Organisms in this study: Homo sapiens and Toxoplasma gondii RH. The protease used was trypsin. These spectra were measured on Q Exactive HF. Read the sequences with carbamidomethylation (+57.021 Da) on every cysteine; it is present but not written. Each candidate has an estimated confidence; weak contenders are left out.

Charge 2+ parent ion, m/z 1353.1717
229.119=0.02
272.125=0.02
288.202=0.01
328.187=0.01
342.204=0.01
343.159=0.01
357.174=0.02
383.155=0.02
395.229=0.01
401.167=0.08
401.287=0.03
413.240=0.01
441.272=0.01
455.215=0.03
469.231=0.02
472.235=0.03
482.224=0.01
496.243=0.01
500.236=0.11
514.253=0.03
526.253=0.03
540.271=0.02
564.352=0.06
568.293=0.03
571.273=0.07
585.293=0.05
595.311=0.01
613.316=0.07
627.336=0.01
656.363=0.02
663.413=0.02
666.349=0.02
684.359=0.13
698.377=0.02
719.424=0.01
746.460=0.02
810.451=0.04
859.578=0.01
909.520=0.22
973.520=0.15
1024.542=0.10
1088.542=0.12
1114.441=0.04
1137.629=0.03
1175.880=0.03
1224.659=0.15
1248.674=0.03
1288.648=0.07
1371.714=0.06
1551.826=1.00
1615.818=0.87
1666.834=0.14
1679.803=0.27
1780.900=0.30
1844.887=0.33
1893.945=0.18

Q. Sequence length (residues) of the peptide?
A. Peptide length = 23 residues.

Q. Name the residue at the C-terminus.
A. Residue: arginine (R).

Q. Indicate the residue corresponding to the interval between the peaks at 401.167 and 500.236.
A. The difference is 99.069, which corresponds to valine (V), residue mass 99.068.

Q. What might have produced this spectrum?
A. GDVEVLAINDPFM(ox)SLDYM(ox)VYLLR [near certain]

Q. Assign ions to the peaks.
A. 272.125 (b3); 288.202 (y2); 328.187 (int VEV); 342.204 (int EVL); 343.159 (int IND); 383.155 (b4-H2O); 401.167 (b4); 401.287 (y3); 413.240 (int EVLA); 441.272 (int VEVL); 482.224 (b5-H2O); 500.236 (b5); 564.352 (y4); 595.311 (b6-H2O); 613.316 (b6); 656.363 (a7); 663.413 (y5); 666.349 (b7-H2O); 684.359 (b7); 746.460 (y6-CH4SO); 810.451 (y6); 909.520 (y7-CH4SO); 973.520 (y7); 1024.542 (y8-CH4SO); 1088.542 (y8); 1137.629 (y9-CH4SO); 1224.659 (y10-CH4SO); 1288.648 (y10); 1615.818 (y13-CH4SO); 1679.803 (y13); 1844.887 (y15-CH4SO)

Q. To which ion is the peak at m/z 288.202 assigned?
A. m/z 288.202, ion y2, the last 2 residues (LR), charge 1+.